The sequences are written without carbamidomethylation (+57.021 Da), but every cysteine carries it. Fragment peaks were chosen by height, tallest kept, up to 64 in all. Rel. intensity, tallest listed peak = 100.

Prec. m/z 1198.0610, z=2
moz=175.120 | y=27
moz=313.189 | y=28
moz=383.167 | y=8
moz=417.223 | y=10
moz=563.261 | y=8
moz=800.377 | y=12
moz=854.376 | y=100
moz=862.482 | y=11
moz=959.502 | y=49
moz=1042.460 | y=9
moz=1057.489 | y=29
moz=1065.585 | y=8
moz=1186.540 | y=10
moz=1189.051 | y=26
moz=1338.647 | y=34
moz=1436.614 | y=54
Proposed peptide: VVNLFDRDYSEAWGYYGQGR
Match confidence: fairly high
Modified residues: none
Intensity explained: 91%
Bond coverage: 8 of 19
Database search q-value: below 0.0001
Source protein: TonB-dependent receptor (Pden_4382, A1BAA2)
Residues: 606-625
Taxon: Paracoccus denitrificans
Measured neutral mass: 2394.107 Da
Order taken from the database: V1-N3, L4-D6, R7-D8, Y9-S10, A12-W13, G14-Y16, G17-G19
Matched peaks:
* 175.120 = y1 +R
* 417.223 = y4 +GQG
* 800.377 = y7 +GYY
* 1057.489 = y9 +AW
* 1186.540 = y10 +E
* 1436.614 = y12 +YS
* 854.376 = y14 2+ +RD
* 313.189 = b3 +VVN
* 959.502 = b8
* 1338.647 = b11 +YSE
* 563.261 = y5-NH3
* 1189.051 = precursor-H2O 2+

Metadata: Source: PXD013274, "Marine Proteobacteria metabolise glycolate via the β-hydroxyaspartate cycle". The sample was obtained from Paracoccus denitrificans PD1222. Sample details: strain: PD1222; material: cells; time: mid-exponential phase; extract: SDS lysate, tryptic peptides (SP3). The digestion used trypsin. Instrument used: Q Exactive.